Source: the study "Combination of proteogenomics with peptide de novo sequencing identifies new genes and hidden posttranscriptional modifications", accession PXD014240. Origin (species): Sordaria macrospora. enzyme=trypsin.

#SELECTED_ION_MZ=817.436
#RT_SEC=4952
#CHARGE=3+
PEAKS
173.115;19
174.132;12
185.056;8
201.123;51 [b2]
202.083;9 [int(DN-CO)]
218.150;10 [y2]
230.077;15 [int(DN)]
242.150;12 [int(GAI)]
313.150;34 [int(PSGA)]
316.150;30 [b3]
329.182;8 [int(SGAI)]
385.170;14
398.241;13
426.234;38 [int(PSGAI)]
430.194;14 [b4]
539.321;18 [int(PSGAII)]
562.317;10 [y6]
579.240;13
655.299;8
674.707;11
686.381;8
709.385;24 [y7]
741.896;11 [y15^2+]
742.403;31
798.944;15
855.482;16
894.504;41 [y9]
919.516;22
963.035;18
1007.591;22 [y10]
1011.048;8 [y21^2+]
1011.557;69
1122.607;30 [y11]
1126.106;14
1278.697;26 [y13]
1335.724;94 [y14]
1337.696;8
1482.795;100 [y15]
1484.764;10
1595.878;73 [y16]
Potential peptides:
- SIDNPSGAIIFGGVDLGKFSGSLAK, probability 99%
Chemical formula: C110H176N28O35 | Share of listed intensity explained: 69% | Backbone bonds with an ion: 13 of 24 | Protein: Peptidase A1 domain-containing protein (SMACR_03889, A0A8S8ZQ20) | Protein positions: 227-251 | Organism: Sordaria macrospora | Residues the ladder does not order: S1-I2, P5-I9, G13-V14, G17-K18, S20-L23, A24-K25